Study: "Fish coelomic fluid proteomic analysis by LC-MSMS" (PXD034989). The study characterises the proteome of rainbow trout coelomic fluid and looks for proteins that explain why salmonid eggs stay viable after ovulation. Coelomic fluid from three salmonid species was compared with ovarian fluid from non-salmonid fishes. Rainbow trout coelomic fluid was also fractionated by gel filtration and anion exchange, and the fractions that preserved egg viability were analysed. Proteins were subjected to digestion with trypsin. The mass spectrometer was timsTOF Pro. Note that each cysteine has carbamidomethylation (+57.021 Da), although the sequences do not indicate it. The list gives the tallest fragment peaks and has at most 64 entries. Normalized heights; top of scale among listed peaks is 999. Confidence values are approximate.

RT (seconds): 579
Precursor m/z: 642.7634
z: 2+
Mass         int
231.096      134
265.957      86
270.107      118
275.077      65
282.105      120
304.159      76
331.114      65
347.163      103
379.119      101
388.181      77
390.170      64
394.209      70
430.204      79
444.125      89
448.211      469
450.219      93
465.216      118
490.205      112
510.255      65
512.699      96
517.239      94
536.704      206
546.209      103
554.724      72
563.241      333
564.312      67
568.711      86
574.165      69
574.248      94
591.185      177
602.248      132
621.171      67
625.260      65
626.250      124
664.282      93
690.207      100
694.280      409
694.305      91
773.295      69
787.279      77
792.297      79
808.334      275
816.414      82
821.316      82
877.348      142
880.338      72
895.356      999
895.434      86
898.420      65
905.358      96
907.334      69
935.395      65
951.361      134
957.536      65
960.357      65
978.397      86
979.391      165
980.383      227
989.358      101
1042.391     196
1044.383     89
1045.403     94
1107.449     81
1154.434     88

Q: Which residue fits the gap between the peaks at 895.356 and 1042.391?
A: A difference of 147.035 is observed; it matches methionine (M) with oxidation, residue mass 147.035.

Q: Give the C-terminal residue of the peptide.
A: Residue: arginine (R).

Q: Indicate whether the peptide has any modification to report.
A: Yes, it is modified: oxidation on M3.

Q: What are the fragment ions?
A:
390.17 → b3
430.20 → y4-H2O
448.21 → y4
512.70 → y9-H2O++
546.21 → y5-NH3
563.24 → y5
694.28 → y6
808.33 → y7
877.35 → y8-H2O
895.36 → y8
978.40 → y9-CH4SO
1042.39 → y9

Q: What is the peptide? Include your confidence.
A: IEM(ox)SNMDGTDR 99%

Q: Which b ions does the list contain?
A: b3.